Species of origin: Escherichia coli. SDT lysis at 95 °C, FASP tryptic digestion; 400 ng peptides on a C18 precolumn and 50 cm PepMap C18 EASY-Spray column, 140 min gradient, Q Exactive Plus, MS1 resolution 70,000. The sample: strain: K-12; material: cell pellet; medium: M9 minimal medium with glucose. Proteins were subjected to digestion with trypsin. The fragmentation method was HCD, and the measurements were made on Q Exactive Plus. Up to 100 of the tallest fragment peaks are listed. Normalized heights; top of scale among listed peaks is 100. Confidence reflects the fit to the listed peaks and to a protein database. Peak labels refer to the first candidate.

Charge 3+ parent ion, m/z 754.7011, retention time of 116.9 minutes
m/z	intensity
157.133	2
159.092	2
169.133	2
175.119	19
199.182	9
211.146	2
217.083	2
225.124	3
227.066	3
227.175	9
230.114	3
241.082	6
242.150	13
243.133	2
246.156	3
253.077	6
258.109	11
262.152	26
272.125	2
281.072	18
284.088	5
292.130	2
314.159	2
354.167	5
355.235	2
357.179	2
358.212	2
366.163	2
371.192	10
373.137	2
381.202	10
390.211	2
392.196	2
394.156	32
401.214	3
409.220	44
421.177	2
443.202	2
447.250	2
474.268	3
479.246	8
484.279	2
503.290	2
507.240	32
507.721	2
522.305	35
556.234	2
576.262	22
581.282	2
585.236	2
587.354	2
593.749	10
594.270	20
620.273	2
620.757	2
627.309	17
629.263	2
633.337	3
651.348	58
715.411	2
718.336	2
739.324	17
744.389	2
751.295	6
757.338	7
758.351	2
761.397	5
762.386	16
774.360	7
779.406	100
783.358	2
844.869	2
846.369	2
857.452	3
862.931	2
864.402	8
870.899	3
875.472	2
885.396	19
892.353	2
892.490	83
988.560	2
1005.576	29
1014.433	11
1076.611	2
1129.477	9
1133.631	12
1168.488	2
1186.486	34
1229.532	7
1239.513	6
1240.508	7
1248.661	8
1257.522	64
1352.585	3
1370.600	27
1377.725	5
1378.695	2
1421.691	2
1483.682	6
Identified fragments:
175.119,y(1)
262.152,y(2)
409.220,y(3)
522.305,y(4)
651.348,y(5)
779.406,y(6)
390.211,y(6)^2
892.490,y(7)
1005.576,y(8)
503.290,y(8)^2
1076.611,y(9)
1133.631,y(10)
1248.661,y(11)
281.072,b(2)
394.156,b(3)
507.240,b(4)
594.270,b(5)
757.338,b(6)
885.396,b(7)
443.202,b(7)^2
1014.433,b(8)
507.721,b(8)^2
1129.477,b(9)
1186.486,b(10)
593.749,b(10)^2
1257.522,b(11)
629.263,b(11)^2
1370.600,b(12)
1483.682,b(13)
870.899,b(15)^2
392.196,y(3)-NH3
633.337,y(5)-H2O
761.397,y(6)-H2O
762.386,y(6)-NH3
381.202,y(6)-H2O^2
875.472,y(7)-NH3
988.560,y(8)-NH3
576.262,b(5)-H2O
739.324,b(6)-H2O
556.234,b(9)-H2O^2
1168.488,b(10)-H2O
585.236,b(10)-NH3^2
1239.513,b(11)-H2O
1240.508,b(11)-NH3
620.757,b(11)-NH3^2
1352.585,b(12)-H2O
253.077,a(2)
366.163,a(3)
479.246,a(4)
1229.532,a(11)
199.182,LI-CO internal
225.124,EL-H2O internal
227.175,LI internal
230.114,QE-CO internal
242.150,LQ internal
243.133,EL internal
258.109,QE internal
292.130,YQ internal
355.235,LLQ internal
357.179,DGAL internal
371.192,LQE internal
373.137,QED internal
484.279,LLQE internal
Proposed peptides:
1. C(+39.99)HLISYQEDGALLQELFSR (prob. 0.75)
2. something unlisted (prob. 0.25)